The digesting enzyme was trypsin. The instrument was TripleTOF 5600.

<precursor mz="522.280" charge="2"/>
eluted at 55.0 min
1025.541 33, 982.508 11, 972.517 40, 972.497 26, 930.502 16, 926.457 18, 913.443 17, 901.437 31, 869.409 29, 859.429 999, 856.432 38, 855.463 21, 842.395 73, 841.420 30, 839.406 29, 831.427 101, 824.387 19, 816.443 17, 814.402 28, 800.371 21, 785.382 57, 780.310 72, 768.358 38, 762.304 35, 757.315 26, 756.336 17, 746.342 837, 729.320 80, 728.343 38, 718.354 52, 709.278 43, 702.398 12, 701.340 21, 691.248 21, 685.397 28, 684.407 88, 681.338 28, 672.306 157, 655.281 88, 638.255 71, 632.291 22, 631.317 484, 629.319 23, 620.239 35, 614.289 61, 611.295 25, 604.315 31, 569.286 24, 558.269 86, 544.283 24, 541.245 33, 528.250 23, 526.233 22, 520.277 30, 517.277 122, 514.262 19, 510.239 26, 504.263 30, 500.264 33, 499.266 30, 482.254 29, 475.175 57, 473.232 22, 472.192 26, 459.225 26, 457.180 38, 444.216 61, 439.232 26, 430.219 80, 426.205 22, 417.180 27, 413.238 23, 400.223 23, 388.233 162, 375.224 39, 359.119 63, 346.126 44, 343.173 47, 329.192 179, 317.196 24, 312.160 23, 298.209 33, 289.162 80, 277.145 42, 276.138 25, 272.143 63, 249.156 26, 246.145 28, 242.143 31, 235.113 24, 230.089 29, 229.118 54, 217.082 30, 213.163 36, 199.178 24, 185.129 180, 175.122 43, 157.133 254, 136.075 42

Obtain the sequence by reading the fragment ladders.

Since the precursor at m/z 522.280 has charge 2+, its neutral mass is 1042.545 Da.

With water plus a proton (19.018) as the starting point, the y ladder from the C-terminus reads:
y1 175.122: +156.104 = R
y2 289.162: +114.040 = N
y3 388.233: +99.071 = V
y4 517.277: +129.044 = E
y5 631.317: +114.040 = N
y6 746.342: +115.025 = D
y7 859.429: +113.087 = L/I
y8 972.517: +113.088 = L/I
Remaining mass between the last y ion and MH+: 71.04 = A

b ladder (N-terminus first), start = proton (1.007):
b2 185.129: +184.122 = tentatively A + L/I, order unknown
b3 298.209: +113.080 = L/I
b4 413.238: +115.029 = D

Answer: the peptide is ALLDNEVNR, with calculated mass 1042.541 Da. The masses do not tell L from I, so that choice is not read from the ladders.

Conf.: 99%
Peak assignments: 175.12 (y1), 289.16 (y2), 388.23 (y3), 517.28 (y4), 631.32 (y5), 746.34 (y6), 859.43 (y7), 430.22 (y7++), 972.52 (y8), 185.13 (b2), 298.21 (b3), 413.24 (b4), 499.27 (y4-H2O), 614.29 (y5-NH3), 728.34 (y6-H2O), 729.32 (y6-NH3), 841.42 (y7-H2O), 842.40 (y7-NH3), 157.13 (a2), 229.12 (LD internal), 359.12 (DNE internal)